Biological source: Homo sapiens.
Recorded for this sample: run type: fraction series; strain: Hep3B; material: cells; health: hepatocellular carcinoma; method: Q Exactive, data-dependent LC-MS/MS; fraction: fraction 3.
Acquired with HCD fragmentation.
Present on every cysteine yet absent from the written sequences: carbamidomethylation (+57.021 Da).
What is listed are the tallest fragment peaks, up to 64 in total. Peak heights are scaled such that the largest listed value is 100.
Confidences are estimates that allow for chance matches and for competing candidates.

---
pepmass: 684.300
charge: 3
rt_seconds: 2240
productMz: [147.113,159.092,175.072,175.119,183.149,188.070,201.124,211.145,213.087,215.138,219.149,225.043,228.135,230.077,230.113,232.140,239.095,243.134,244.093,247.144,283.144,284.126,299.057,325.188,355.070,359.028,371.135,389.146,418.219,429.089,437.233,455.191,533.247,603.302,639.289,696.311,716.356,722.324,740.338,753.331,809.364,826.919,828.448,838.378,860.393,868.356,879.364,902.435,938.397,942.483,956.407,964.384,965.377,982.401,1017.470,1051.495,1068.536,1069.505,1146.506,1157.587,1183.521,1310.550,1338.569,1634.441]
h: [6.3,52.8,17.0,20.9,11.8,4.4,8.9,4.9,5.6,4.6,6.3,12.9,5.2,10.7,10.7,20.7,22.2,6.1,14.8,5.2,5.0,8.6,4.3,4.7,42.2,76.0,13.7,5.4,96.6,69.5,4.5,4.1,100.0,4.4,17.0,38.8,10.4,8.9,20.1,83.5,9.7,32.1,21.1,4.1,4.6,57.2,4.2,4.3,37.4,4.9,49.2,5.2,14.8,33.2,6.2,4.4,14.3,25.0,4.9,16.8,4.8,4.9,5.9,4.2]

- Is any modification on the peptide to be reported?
  No modifications to list.

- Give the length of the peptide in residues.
  17 amino acid residues.

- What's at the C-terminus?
  R (arginine).

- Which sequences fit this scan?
  DSWLHTSELNDGYDWGR 99%

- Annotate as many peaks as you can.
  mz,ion
159.09,W immonium
175.07,a2
175.12,y1
215.14,int. EL-CO
228.14,int. LN
230.08,int. ND
232.14,y2
243.13,int. EL
371.14,b3-H2O
389.15,b3
418.22,y3
455.19,int. HTSE
533.25,y4
639.29,b5
696.31,y5
722.32,b6-H2O
740.34,b6
753.33,y6
809.36,b7-H2O
868.36,y7
938.40,b8-H2O
956.41,b8
964.38,y8-H2O
965.38,y8-NH3
982.40,y8
1338.57,b12-NH3